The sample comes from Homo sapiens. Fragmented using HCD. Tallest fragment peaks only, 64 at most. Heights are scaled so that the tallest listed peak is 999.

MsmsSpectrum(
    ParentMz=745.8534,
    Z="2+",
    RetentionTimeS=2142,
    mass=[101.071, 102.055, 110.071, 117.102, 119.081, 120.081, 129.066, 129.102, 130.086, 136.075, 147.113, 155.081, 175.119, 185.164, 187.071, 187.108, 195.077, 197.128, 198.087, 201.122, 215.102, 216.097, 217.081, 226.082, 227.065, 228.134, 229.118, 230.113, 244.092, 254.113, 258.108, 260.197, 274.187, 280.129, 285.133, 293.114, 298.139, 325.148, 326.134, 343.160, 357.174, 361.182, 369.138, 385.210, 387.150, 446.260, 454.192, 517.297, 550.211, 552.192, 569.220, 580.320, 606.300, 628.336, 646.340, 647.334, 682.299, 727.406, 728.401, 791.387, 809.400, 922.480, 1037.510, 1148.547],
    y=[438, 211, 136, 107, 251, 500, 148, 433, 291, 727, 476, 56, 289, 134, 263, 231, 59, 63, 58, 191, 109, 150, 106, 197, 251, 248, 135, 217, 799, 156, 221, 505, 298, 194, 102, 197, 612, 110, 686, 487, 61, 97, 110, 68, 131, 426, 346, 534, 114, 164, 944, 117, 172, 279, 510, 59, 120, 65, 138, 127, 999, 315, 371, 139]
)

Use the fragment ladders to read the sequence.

The 2+ precursor at m/z 745.8534 corresponds to a neutral mass of 1489.692 Da.

Take water plus a proton (19.018) as the start and read the y series from the C-terminus:
y1 147.113: +128.095 = K
y2 260.197: +113.084 = L/I
y 446.260: +186.063 = perhaps W, or A + D, or E + G (order unknown)
y 517.297: +71.037 = A
y 646.340: +129.043 = E
y 809.400: +163.060 = Y
y 922.480: +113.080 = L/I
y 1037.510: +115.030 = D
Remainder from the last y ion to MH+: 453.19 = an unread stretch

Start at 1.007 (a proton) and follow the b series from the N-terminus:
b 227.065: +226.058 = an unread stretch
b 326.134: +99.069 = V
b 454.192: +128.058 = Q
b 569.220: +115.028 = D
b 682.299: +113.079 = L/I

What the steps support is (226.058 Da)VQDLYEA(186.063 Da)LK; they leave the rest open. I and L are not distinguished.

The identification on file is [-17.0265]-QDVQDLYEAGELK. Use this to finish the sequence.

226.058 = [-17.0265]-QD (calculated 226.059)
186.063 = GE (calculated 186.064)
Whole peptide: calculated 1489.694 Da, measured 1489.692.

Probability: 0.99
Ions assigned: 809.400 = y7 | 569.220 = b5 | 244.092 = QD internal | 136.075 = imm. Y | 326.134 = b3 | 298.139 = a3 | 517.297 = y5 | 646.340 = y6 | 260.197 = y2 | 343.160 = DVQ internal | 147.113 = y1 | 101.071 = imm. Q | 129.102 = y1-H2O | 446.260 = y4 | 1037.510 = y9 | 454.192 = b4 | 922.480 = y8 | 130.086 = y1-NH3 | 187.071 = GE internal | 227.065 = b2 | 228.134 = VQ internal | 187.108 = DV-CO internal | 258.108 = EAG internal | 102.055 = imm. E | 293.114 = YE internal | 201.122 = DL-CO internal | 552.192 = b5-NH3 | 216.097 = QD-CO internal | 129.066 = AG internal | 1148.547 = y10-NH3 | 229.118 = DL internal | 387.150 = EAGE internal | 791.387 = y7-H2O | 682.299 = b6 | 215.102 = DV internal | 357.174 = QDL internal